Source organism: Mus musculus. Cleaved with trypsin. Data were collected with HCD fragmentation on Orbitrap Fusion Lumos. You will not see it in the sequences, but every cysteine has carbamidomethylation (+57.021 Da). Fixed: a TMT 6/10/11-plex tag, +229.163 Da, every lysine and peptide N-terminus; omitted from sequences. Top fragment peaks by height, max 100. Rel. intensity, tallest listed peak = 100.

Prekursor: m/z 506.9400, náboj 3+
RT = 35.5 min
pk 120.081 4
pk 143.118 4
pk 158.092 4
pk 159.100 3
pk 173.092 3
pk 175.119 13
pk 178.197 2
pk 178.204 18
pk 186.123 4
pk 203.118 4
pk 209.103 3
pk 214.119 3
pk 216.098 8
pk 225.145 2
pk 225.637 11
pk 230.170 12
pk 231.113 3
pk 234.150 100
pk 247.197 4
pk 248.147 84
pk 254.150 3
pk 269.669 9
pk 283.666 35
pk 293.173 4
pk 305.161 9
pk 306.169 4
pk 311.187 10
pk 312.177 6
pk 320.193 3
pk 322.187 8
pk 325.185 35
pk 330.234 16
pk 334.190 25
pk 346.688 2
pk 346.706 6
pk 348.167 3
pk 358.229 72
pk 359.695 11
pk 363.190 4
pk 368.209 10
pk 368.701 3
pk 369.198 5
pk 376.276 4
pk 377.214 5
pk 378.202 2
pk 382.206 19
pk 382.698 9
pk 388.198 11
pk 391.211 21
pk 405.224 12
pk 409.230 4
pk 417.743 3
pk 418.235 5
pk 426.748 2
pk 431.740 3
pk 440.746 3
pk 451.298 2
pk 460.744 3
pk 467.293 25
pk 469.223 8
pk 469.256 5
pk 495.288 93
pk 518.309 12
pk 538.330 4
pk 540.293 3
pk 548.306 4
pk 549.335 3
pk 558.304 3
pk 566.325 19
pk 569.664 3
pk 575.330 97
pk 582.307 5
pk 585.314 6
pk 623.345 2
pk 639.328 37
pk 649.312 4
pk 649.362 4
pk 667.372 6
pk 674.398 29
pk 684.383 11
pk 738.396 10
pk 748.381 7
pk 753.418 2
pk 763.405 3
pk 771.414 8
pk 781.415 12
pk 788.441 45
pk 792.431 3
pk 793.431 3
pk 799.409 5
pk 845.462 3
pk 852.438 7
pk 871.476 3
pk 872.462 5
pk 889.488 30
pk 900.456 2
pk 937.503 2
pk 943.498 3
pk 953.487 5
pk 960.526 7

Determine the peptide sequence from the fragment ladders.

Precursor neutral mass is 1517.798 Da (m/z 506.9400, charge state 3+).

y series, read from the C-terminus, starting from water plus a proton (19.018):
y1 175.119: +156.101 = R
y2 322.187: +147.068 = F
y3 469.223: +147.036 = M(+15.99)
y4 582.307: +113.084 = L/I
y5 639.328: +57.021 = G
y6 738.396: +99.068 = V
y7 852.438: +114.042 = N
y8 953.487: +101.049 = T
Interval from the last y ion to the full peptide (MH+): 565.32 = a gap, left open

b ions: N-terminus first, starting mass one proton (1.007):
b1 358.229: +357.222 = Q with the terminal +229.16
b2 495.288: +137.059 = H
b3 566.325: +71.037 = A
b4 667.372: +101.047 = T
b5 781.415: +114.043 = N
b? 937.503: +156.088 = tentatively R, or G + V, order unknown

Record: peptide QHATNVGIM(+15.99)FR, matched; mass 1517.798 Da, calculated. The mass differences alone cannot distinguish L from I.

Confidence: confident
Explained peaks:
120.08 imm F
158.09 y1-17
173.09 int AT
175.12 y1
186.12 int NV-28
209.10 int HA
214.12 int NV
216.10 int TN
230.17 whole tag
248.15 b2^2+
283.67 b3^2+
305.16 y2-17
322.19 y2
325.19 b4-18^2+
330.23 a1
334.19 b4^2+
358.23 b1
382.21 b5-18^2+
382.70 b5-17^2+
391.21 b5^2+
405.22 y3-64
431.74 b6-18^2+
440.75 b6^2+
460.74 b7-17^2+
467.29 a2
469.22 y3
469.26 b7^2+
495.29 b2
518.31 y4-64
538.33 a3
566.33 b3
575.33 y5-64
582.31 y4
639.33 y5
649.36 b4-18
667.37 b4
674.40 y6-64
738.40 y6
753.42 a5
763.41 b5-18
781.42 b5
788.44 y7-64
852.44 y7
889.49 y8-64
937.50 b7
953.49 y8
960.53 y9-64